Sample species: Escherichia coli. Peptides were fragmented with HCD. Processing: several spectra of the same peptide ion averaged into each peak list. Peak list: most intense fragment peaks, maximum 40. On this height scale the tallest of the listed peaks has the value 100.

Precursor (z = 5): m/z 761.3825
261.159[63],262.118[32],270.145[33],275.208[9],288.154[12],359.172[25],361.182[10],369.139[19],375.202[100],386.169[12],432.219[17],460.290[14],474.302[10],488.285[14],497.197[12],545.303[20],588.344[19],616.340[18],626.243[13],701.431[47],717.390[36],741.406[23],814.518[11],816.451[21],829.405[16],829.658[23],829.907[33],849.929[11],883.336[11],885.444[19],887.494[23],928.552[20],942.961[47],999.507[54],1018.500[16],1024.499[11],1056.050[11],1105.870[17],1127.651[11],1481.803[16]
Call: LFNLPFNMN(deam)TFHQMWGVKDPQEAQNIINAQKK
Assignment confidence: about even, 50%
Not ruled out: LFNLPFN(deam)MNTFHQMWGVKDPQEAQNIINAQKK, less likely, 35%
Source protein: UDP-galactopyranose mutase (glf, P37747)
Location: 90-121
Fragment assignments, assuming the first:
- b2, 261.159
- int. FN, 262.118
- y2, 275.208
- int. PFN, 359.172
- b3, 375.202
- a4, 460.290
- y4, 474.302
- b4, 488.285
- y5, 588.344
- y6, 701.431
- y13++, 741.406
- y7, 814.518
- y8, 928.552
- y26+++, 1024.499
- y28+++, 1105.870
- y10, 1127.651
- y13, 1481.803